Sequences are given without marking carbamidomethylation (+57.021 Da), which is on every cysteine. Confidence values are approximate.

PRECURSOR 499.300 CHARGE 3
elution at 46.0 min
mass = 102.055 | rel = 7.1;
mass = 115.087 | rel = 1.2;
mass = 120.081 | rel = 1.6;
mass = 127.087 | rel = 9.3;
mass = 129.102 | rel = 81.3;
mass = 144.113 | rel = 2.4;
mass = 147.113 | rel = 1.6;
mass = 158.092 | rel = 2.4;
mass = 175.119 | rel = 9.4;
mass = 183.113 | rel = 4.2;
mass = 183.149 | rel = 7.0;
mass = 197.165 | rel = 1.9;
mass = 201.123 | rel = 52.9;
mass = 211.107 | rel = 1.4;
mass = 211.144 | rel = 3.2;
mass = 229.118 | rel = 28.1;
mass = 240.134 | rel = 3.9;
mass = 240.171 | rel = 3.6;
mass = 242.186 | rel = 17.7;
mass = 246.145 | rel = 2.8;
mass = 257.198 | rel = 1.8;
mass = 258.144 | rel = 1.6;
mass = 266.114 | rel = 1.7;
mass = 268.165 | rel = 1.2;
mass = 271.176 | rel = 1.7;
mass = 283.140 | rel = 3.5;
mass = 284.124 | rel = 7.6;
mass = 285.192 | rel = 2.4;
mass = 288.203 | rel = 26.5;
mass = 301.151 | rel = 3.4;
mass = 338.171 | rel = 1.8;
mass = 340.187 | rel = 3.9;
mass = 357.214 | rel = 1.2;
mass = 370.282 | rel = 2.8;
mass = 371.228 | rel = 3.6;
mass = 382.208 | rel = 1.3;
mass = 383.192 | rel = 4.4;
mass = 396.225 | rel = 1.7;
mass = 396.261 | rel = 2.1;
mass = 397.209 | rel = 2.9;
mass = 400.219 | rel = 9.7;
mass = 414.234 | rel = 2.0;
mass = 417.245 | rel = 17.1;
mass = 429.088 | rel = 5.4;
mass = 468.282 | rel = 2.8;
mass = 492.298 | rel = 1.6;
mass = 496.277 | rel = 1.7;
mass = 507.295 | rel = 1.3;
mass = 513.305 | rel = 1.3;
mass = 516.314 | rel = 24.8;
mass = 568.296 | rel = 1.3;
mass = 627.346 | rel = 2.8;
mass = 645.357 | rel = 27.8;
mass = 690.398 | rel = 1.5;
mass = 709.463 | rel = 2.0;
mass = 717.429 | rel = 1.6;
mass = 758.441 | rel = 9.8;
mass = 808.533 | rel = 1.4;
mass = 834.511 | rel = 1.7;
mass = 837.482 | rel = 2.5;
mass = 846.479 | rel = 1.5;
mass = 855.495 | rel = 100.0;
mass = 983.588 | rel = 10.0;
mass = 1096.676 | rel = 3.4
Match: [Carbamyl]-VEKLKPLEVELR (prob. 98%)
Modifications: carbamylation on the N-terminus; Molecular formula: C67H118N18O20; Theoretical neutral mass: 1494.8770 Da; From protein: Transmembrane emp24 domain-containing protein 10 (TMED10, P49755); Residues: 141-152; Organism: Homo sapiens; Residues whose order the peaks leave open: V1-K3
Fragment assignments: {"y1 +R": 175.119, "y2 +L": 288.203, "y3 +E": 417.245, "y4 +V": 516.314, "y5 +E": 645.357, "y6 +L": 758.441, "y7 +P": 855.495, "y8 +K": 983.588, "y8²⁺": 492.298, "y9 +L": 1096.676, "b3 +[Carbamyl]-VEK": 400.219, "b4 +L": 513.305, "y1-NH3": 158.092, "y2-NH3": 271.176, "y5-H2O": 627.346, "y7-H2O": 837.482, "b3-H2O": 382.208, "b3-NH3": 383.192, "b4-NH3": 496.277, "b7-NH3": 834.511, "a1": 115.087, "int PL-CO": 183.149, "int EV-CO": 201.123, "int EV-H2O": 211.107, "int PL": 211.144, "int EV": 229.118, "int EK-H2O": 240.134, "int KL": 242.186, "int EK": 258.144, "int PLE": 340.187, "int KLK": 370.282, "int EKL": 371.228, "int KPLE": 468.282, "int PLEVE": 568.296, "Imm-E": 102.055}

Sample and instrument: Sample from Homo sapiens. Sample conditions: clinical group: histologically normal; time: adult; material: monocytes; extract: SDS-PAGE gel protein fractionation; method: gel fractionation, LTQ Orbitrap Velos; fraction: 08. The digesting enzyme was trypsin. Fragmented using HCD.